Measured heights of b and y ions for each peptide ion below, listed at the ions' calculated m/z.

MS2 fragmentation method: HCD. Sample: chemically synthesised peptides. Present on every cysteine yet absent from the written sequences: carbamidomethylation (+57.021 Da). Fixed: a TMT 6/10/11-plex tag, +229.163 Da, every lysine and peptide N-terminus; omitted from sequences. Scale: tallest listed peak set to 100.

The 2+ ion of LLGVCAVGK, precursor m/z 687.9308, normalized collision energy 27
pico 343.254 intens. 100 <b1>;
pico 376.276 intens. 29 <y1>;
pico 433.297 intens. 74 <y2>;
pico 456.338 intens. 88 <b2>;
pico 513.360 intens. 22 <b3>;
pico 532.366 intens. 37 <y3>;
pico 603.403 intens. 20 <y4>;
pico 612.428 intens. 75 <b4>;
pico 763.433 intens. 77 <y5>;
pico 772.459 intens. 27 <b5>;
pico 843.496 intens. 30 <b6>;
pico 862.502 intens. 15 <y6>;
pico 919.523 intens. 88 <y7>;
pico 942.564 intens. 51 <b7>;
pico 999.586 intens. 10 <b8>;
pico 1032.607 intens. 76 <y8>

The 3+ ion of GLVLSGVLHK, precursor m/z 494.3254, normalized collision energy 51
pico 257.171 intens. 23 <y2^2+>;
pico 287.192 intens. 38 <b1>;
pico 376.276 intens. 72 <y1>;
pico 400.276 intens. 100 <b2>;
pico 499.344 intens. 90 <b3>;
pico 513.335 intens. 22 <y2>;
pico 612.428 intens. 31 <b4>;
pico 626.419 intens. 4 <y3>;
pico 699.460 intens. 21 <b5>;
pico 756.482 intens. 19 <b6>;
pico 855.550 intens. 2 <b7>

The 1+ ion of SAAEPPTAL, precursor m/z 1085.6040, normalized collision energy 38
pico 132.102 intens. 1 <y1>;
pico 203.139 intens. 4 <y2>;
pico 304.187 intens. 4 <y3>;
pico 317.202 intens. 34 <b1>;
pico 388.239 intens. 77 <b2>;
pico 401.239 intens. 35 <y4>;
pico 459.276 intens. 98 <b3>;
pico 498.292 intens. 89 <y5>;
pico 588.319 intens. 100 <b4>;
pico 685.372 intens. 19 <b5>;
pico 782.425 intens. 1 <b6>;
pico 883.472 intens. 3 <b7>;
pico 954.509 intens. 2 <b8>

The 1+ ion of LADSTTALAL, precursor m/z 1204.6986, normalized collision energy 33
pico 343.254 intens. 32 <b1>;
pico 414.291 intens. 26 <b2>;
pico 529.318 intens. 100 <b3>;
pico 616.350 intens. 28 <b4>;
pico 717.398 intens. 35 <b5>;
pico 818.446 intens. 55 <b6>;
pico 889.483 intens. 95 <b7>;
pico 1002.567 intens. 73 <b8>;
pico 1073.604 intens. 38 <b9>

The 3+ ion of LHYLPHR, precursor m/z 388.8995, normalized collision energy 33
pico 175.119 intens. 34 <y1>;
pico 205.119 intens. 11 <y3^2+>;
pico 240.660 intens. 23 <b2^2+>;
pico 312.178 intens. 9 <y2>;
pico 322.192 intens. 8 <b3^2+>;
pico 343.254 intens. 32 <b1>;
pico 409.231 intens. 84 <y3>;
pico 411.722 intens. 1 <y6^2+>;
pico 480.313 intens. 100 <b2>;
pico 522.315 intens. 11 <y4>;
pico 643.377 intens. 16 <b3>;
pico 685.378 intens. 8 <y5>;
pico 756.461 intens. 2 <b4>

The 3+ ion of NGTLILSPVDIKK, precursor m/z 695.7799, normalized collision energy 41
pico 344.213 intens. 21 <b1>;
pico 367.270 intens. 6 <y2^2+>;
pico 376.276 intens. 38 <y1>;
pico 401.235 intens. 15 <b2>;
pico 423.812 intens. 62 <y3^2+>;
pico 481.326 intens. 10 <y4^2+>;
pico 502.282 intens. 54 <b3>;
pico 530.860 intens. 1 <y5^2+>;
pico 579.387 intens. 29 <y6^2+>;
pico 615.366 intens. 100 <b4>;
pico 622.903 intens. 17 <y7^2+>;
pico 679.445 intens. 10 <y8^2+>;
pico 728.450 intens. 74 <b5>;
pico 733.534 intens. 19 <y2>;
pico 735.987 intens. 4 <y9^2+>;
pico 792.529 intens. 2 <y10^2+>;
pico 841.534 intens. 33 <b6>;
pico 846.618 intens. 18 <y3>;
pico 855.532 intens. 3 <b12^2+>;
pico 871.563 intens. 2 <y12^2+>;
pico 928.567 intens. 26 <b7>;
pico 961.645 intens. 14 <y4>;
pico 1060.713 intens. 5 <y5>;
pico 1124.688 intens. 2 <b9>;
pico 1157.766 intens. 23 <y6>;
pico 1239.715 intens. 8 <b10>;
pico 1244.798 intens. 15 <y7>;
pico 1352.799 intens. 1 <b11>;
pico 1357.882 intens. 8 <y8>;
pico 1470.966 intens. 2 <y9>